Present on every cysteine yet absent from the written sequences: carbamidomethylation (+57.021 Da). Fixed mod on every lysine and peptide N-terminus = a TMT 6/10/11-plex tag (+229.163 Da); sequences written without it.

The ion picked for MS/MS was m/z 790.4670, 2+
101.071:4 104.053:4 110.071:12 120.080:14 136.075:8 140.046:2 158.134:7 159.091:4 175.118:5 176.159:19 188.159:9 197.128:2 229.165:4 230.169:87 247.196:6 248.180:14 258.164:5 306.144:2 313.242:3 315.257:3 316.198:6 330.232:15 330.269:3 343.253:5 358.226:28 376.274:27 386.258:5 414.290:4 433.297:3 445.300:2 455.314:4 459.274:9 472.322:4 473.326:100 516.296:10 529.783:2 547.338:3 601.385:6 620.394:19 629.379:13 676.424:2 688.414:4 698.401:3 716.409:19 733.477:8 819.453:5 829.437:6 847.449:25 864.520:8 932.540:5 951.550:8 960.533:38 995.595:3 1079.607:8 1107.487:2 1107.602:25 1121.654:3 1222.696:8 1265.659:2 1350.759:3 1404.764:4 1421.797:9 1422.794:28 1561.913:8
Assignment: QTGLSMLFPK
Est. probability: 0.99
Next best: none
Modified residues: only the fixed ones
Molecular formula: C67[13C]8H124N14[15N]2O18S
Monoisotopic mass: 1578.9209 Da
Error: -0.9 ppm
Intensity explained: 72%
Bonds covered: 9 of 9
From protein: Uncharacterized protein (NEMVEDRAFT_v1g237029, A7S8J3)
Location: 111-120
Species: Nematostella vectensis
Residues the ladder does not order: none
Ion assignments:
  101.07 Imm-Q
  104.05 Imm-M
  120.08 Imm-F
  230.17 tag ion
  330.23 a1
  358.23 b1
  376.27 y1
  455.31 y2-H2O
  459.27 b2
  473.33 y2
  516.30 b3
  601.39 a4
  620.39 y3
  629.38 b4
  688.41 a5
  698.40 b5-H2O
  716.41 b5
  733.48 y4
  819.45 a6
  829.44 b6-H2O
  847.45 b6
  864.52 y5
  932.54 a7
  951.55 y6
  960.53 b7
  1079.61 a8
  1107.60 b8
  1121.65 y8
  1222.70 y9

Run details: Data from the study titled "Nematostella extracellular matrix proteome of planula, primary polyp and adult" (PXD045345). The sample was taken from Nematostella vectensis. Mesoglea decellularized with N-lauryl-sarcosinate and water washes; proteins solubilized in 1 M DTT at 90 °C, TCA precipitated, SP3 trypsin digestion, TMT10plex labelling pooled as TMT9plex, offline high pH RP fractionation, LC-MS/MS on Q Exactive. Sample details: material: decellularized mesoglea (extracellular matrix). Digest: trypsin. Measured on Q Exactive.